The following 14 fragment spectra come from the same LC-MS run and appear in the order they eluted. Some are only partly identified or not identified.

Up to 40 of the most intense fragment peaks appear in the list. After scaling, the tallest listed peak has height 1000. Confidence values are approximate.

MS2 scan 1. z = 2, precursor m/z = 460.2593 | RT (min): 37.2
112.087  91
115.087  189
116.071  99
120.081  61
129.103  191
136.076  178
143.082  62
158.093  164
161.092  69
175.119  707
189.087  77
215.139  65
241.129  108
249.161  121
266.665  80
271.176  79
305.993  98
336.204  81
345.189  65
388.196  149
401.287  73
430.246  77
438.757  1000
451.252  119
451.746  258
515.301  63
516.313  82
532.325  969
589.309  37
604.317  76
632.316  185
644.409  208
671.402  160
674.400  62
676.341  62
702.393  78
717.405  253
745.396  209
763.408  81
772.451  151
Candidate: (carb)-STRPFLR (high, 85%)
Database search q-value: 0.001
Labelled peaks: 112.087 = R-NH3 immonium; 120.081 = F immonium; 158.093 = y1-NH3; 175.119 = y1; 266.665 = y4 2+; 271.176 = y2-NH3; 336.204 = y5-NH3 2+; 388.196 = b3; 451.252 = parent-H2O 2+; 451.746 = parent-NH3 2+; 515.301 = y4-NH3; 532.325 = y4; 604.317 = a5; 632.316 = b5; 671.402 = y5-NH3; 717.405 = a6; 745.396 = b6; 772.451 = y6-NH3

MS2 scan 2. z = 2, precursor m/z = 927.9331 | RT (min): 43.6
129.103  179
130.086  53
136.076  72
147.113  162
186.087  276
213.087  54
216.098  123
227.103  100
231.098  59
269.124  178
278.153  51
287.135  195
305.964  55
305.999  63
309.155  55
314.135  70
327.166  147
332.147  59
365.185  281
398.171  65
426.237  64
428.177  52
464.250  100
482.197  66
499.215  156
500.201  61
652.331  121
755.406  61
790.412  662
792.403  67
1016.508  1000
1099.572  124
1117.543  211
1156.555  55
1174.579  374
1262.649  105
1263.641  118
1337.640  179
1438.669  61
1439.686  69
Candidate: ANTETYGTPEPTQVSMK via the M+1 peak (very high, 99%)
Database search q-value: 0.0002
Labelled peaks: 129.103 = y1-H2O; 130.086 = y1-NH3; 136.076 = Y immonium; 147.113 = y1; 186.087 = b2; 213.087 = TE-H2O internal; 216.098 = NT internal; 227.103 = PE internal; 231.098 = TE internal; 269.124 = b3-H2O; 278.153 = y2; 287.135 = b3; 309.155 = PTQ-H2O internal; 314.135 = TET-H2O internal; 327.166 = PTQ internal; 332.147 = TET internal; 365.185 = y3; 398.171 = b4-H2O; 426.237 = PTQV internal; 464.250 = y4; 499.215 = b5-H2O; 500.201 = b5-NH3; 652.331 = PEPTQV internal; 790.412 = y7; 1016.508 = y9; 1156.555 = y11-H2O; 1174.579 = y11; 1337.640 = y12

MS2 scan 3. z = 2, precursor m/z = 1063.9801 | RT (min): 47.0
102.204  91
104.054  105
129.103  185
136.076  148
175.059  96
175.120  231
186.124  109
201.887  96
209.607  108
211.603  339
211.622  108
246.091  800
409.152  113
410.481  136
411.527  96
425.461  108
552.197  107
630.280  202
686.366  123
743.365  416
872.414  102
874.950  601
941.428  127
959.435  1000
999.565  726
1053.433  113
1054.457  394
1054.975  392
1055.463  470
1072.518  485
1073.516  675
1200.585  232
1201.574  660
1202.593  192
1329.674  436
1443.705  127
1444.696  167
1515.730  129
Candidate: MNYSDADKQISELSC(cam)HAR via the M+2 peak (very high, 98%)
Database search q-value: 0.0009
Labelled peaks: 104.054 = M immonium; 136.076 = Y immonium; 175.120 = y1; 246.091 = b2; 409.152 = b3; 630.280 = y5; 743.365 = y6; 872.414 = y7; 941.428 = y8-H2O; 959.435 = y8; 1053.433 = b9; 1054.457 = parent-NH3 2+; 1072.518 = y9; 1073.516 = y9 13C; 1200.585 = y10; 1443.705 = y12; 1444.696 = y12 13C

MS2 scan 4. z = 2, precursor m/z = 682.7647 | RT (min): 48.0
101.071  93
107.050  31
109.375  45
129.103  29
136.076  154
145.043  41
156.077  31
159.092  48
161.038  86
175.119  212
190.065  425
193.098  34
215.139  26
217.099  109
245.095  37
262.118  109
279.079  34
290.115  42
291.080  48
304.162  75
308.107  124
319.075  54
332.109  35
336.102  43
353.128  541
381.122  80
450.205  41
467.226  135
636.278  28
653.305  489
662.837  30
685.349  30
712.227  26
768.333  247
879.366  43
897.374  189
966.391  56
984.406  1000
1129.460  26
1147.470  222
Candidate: (cam)-C(cam)YSEDWYER (moderate, 75%)
Labelled peaks: 136.076 = Y immonium; 159.092 = W immonium; 175.119 = y1; 190.065 = a1; 304.162 = y2; 332.109 = SED internal; 353.128 = a2; 381.122 = b2; 467.226 = y3; 636.278 = y4-NH3; 653.305 = y4; 712.227 = b5; 768.333 = y5; 879.366 = y6-H2O; 897.374 = y6; 966.391 = y7-H2O; 984.406 = y7; 1129.460 = y8-H2O; 1147.470 = y8

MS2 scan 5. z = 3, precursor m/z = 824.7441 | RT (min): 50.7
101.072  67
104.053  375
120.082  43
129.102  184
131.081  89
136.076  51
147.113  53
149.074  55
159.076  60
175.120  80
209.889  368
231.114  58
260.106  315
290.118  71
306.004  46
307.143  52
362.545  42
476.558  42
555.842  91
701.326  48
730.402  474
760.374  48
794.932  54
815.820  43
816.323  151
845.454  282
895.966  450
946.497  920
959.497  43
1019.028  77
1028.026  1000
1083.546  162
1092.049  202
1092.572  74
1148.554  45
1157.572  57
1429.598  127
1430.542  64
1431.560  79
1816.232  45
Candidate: SAMQYTTTEGYEPLREK(cam)IAAR (low, 60%); alternatively SAMQYTTTEGYEPLRE(cam)KIAAR (very low, 15%)
Labelled peaks (best match): 101.072 = Q immonium; 104.053 = M immonium; 131.081 = a2; 136.076 = Y immonium; 159.076 = b2; 175.120 = y1; 260.106 = MQ internal; 290.118 = b3; 555.842 = y9 2+; 730.402 = y12 2+; 794.932 = y13 2+; 845.454 = y14 2+; 895.966 = y15 2+; 946.497 = y16 2+; 1019.028 = y17-H2O 2+; 1028.026 = y17 2+; 1083.546 = y18-NH3 2+; 1092.049 = y18 2+; 1148.554 = y19-H2O 2+; 1157.572 = y19 2+

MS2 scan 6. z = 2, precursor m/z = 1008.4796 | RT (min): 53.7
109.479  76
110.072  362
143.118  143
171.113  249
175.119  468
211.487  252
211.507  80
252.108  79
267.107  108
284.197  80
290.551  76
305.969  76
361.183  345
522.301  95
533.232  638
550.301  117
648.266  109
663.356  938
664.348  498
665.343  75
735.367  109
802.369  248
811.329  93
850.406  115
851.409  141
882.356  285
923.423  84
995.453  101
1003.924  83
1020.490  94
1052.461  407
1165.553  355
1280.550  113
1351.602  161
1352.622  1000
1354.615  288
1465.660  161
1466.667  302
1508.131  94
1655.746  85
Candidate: AVLEHNADLGLAYDGDADR via the M+1 peak (very high, 99%)
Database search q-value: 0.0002
Labelled peaks: 110.072 = H immonium; 143.118 = a2; 171.113 = b2; 175.119 = y1; 252.108 = HN internal; 267.107 = EH internal; 284.197 = b3; 361.183 = y3; 522.301 = a5; 533.232 = y5; 550.301 = b5; 648.266 = y6; 664.348 = b6; 735.367 = b7; 811.329 = y7; 850.406 = b8; 851.409 = b8 13C; 882.356 = y8; 995.453 = y9; 1020.490 = b10; 1052.461 = y10; 1165.553 = y11; 1280.550 = y12; 1351.602 = y13; 1465.660 = y14; 1466.667 = y14 13C

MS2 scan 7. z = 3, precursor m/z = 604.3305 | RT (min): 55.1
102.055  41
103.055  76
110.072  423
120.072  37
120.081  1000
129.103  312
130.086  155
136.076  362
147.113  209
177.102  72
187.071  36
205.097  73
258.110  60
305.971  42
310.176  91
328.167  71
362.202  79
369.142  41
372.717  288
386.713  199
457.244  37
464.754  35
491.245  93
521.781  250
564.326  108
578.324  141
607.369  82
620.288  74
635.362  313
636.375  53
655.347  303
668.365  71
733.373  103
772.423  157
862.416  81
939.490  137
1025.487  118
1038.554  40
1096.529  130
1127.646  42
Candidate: NGPRPLHVGNIPTFYK via the M+1 peak (very high, 99%)
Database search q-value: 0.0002
Labelled peaks: 110.072 = H immonium; 120.081 = F immonium; 129.103 = y1-H2O; 130.086 = y1-NH3; 136.076 = Y immonium; 147.113 = y1; 310.176 = y2; 386.713 = b7 2+; 457.244 = y3; 464.754 = b9 2+; 521.781 = b10 2+; 578.324 = b11 2+; 607.369 = a6; 635.362 = b6; 655.347 = y5; 668.365 = b13-H2O 2+; 772.423 = b7; 939.490 = y8; 1038.554 = y9

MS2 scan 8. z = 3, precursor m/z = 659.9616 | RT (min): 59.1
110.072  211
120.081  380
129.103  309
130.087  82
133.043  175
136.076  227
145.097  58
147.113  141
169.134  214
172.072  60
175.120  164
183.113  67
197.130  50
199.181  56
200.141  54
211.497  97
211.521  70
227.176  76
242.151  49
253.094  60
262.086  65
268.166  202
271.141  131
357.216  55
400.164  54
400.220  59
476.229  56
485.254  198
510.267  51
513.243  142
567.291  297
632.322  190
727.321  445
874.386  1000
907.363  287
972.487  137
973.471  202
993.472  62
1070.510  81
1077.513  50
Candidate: ATIAC(cam)EM(ox)NPVFC(cam)GTAYR via the M+1 peak (very high, 99%)
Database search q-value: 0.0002
Labelled peaks: 120.081 = F immonium; 133.043 = C(cam) immonium; 136.076 = Y immonium; 145.097 = a2; 169.134 = PV-CO internal; 175.120 = y1; 197.130 = PV internal; 262.086 = M(ox)N internal; 268.166 = b3-H2O; 357.216 = b4; 510.267 = y4; 567.291 = y5; 727.321 = y6; 874.386 = y7; 907.363 = b8; 973.471 = y8; 1070.510 = y9

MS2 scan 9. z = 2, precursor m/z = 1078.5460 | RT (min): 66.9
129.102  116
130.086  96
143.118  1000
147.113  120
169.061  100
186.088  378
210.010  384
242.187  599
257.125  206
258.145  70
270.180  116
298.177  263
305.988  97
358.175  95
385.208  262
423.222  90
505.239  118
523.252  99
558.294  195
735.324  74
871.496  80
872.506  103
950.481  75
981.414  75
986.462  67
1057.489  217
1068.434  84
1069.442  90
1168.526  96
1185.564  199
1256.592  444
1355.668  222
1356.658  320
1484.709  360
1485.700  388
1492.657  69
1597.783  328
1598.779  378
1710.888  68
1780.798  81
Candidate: GQATSIIEVAQARDEYFEK via the M+1 peak (high, 90%)
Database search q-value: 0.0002
Labelled peaks: 129.102 = y1-H2O; 130.086 = y1-NH3; 147.113 = y1; 169.061 = b2-NH3; 186.088 = b2; 257.125 = b3; 258.145 = y2-H2O; 358.175 = b4; 423.222 = y3; 558.294 = b6; 986.462 = y7; 1057.489 = y8; 1168.526 = y9-NH3; 1185.564 = y9; 1256.592 = y10; 1355.668 = y11; 1484.709 = y12; 1485.700 = y12 13C; 1597.783 = y13; 1598.779 = y13 13C; 1710.888 = y14

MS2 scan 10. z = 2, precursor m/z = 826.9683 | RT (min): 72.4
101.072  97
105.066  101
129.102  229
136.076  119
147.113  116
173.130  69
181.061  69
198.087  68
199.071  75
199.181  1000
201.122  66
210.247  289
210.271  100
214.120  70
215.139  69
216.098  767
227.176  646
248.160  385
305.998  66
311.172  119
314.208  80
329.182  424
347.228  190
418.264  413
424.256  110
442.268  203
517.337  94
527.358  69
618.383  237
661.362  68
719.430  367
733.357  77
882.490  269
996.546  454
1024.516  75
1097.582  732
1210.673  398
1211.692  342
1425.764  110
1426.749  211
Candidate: LLSQLTNYTTVAVTK via the M+1 peak (very high, 99%)
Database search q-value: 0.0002
Labelled peaks: 101.072 = Q immonium; 129.102 = y1-H2O; 136.076 = Y immonium; 147.113 = y1; 173.130 = LS-CO internal; 198.087 = SQ-H2O internal; 199.181 = a2; 201.122 = LS internal; 215.139 = LT internal; 216.098 = SQ internal; 227.176 = b2; 248.160 = y2; 311.172 = LSQ-H2O internal; 314.208 = b3; 329.182 = LSQ internal; 347.228 = y3; 418.264 = y4; 424.256 = b4-H2O; 442.268 = b4; 517.337 = y5; 618.383 = y6; 661.362 = y12-NH3 2+; 719.430 = y7; 882.490 = y8; 996.546 = y9; 1097.582 = y10; 1210.673 = y11; 1425.764 = y13

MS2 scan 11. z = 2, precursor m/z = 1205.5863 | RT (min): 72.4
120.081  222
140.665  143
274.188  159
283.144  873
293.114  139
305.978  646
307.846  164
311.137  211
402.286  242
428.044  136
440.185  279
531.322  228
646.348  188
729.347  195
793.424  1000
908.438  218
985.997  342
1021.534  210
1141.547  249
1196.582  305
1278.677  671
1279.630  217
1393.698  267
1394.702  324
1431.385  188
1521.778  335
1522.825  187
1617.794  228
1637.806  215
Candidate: FYEYGIDKDSGLIDFDEVRK via the M+1 peak (very high, 99%)
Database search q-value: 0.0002
Labelled peaks: 120.081 = F immonium; 283.144 = a2; 293.114 = YE internal; 311.137 = b2; 402.286 = y3; 440.185 = b3; 531.322 = y4; 646.348 = y5; 793.424 = y6; 908.438 = y7; 1021.534 = y8; 1196.582 = parent-NH3 2+; 1278.677 = y11; 1393.698 = y12; 1394.702 = y12 13C; 1521.778 = y13

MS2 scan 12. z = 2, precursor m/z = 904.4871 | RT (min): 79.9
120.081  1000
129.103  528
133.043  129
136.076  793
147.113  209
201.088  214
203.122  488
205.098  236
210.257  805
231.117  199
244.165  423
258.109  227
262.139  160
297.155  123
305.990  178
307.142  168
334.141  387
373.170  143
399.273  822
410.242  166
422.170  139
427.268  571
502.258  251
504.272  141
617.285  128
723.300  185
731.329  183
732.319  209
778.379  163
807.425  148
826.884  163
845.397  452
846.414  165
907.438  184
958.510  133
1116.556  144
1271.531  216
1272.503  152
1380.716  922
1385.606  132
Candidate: KANIPVDYVGFVIEDK via the M+1 peak (high, 90%)
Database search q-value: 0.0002
Labelled peaks: 120.081 = F immonium; 129.103 = y1-H2O; 136.076 = Y immonium; 147.113 = y1; 262.139 = y2; 297.155 = b3-NH3; 373.170 = y3-H2O; 399.273 = a4; 410.242 = b4-NH3; 427.268 = b4; 504.272 = y4; 807.425 = y7; 1380.716 = y12

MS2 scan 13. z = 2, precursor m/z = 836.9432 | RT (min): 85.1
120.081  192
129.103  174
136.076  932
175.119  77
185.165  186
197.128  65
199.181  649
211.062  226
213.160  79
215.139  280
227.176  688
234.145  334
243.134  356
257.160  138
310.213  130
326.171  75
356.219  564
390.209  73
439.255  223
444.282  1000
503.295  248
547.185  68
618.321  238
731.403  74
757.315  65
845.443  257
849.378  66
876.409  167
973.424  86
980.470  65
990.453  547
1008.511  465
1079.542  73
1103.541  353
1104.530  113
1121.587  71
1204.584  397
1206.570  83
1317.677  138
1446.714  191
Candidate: ILELTLNN(-nh3)GYDPISK (moderate, 65%); alternatively ILELTLN(-nh3)NGYDPISK (very low, 5%)
Labelled peaks (best match): 129.103 = y1-H2O; 136.076 = Y immonium; 197.128 = LT-H2O internal; 199.181 = a2; 215.139 = LT internal; 227.176 = b2; 234.145 = y2; 243.134 = LE internal; 326.171 = DPI internal; 356.219 = b3; 444.282 = y4; 876.409 = y8; 973.424 = y9-NH3; 990.453 = y9; 1103.541 = y10; 1204.584 = y11; 1317.677 = y12; 1446.714 = y13

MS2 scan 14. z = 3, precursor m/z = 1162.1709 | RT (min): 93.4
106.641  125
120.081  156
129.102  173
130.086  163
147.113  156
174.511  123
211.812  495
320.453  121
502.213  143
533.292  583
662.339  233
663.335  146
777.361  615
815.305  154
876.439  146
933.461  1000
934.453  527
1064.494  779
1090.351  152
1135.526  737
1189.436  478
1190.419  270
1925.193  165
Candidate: YGFDC(cam)DTC(cam)AVITSIDEQSGDIAMGVDEGLESK via the M+2 peak (high, 90%)
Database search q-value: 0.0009
Labelled peaks: 120.081 = F immonium; 129.102 = y1-H2O; 130.086 = y1-NH3; 147.113 = y1; 533.292 = y5; 662.339 = y6; 777.361 = y7; 876.439 = y8; 933.461 = y9; 1064.494 = y10; 1090.351 = b9; 1135.526 = y11; 1189.436 = b10

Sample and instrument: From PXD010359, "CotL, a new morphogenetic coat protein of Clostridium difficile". Organism of origin: Clostridioides difficile 630. Sample details: strain: 630; material: spores; extract: total spore proteins, urea 8 M. The peptides come from proteins digested with trypsin. The peptide ions were fragmented by HCD; the mass spectrometer was Q Exactive HF.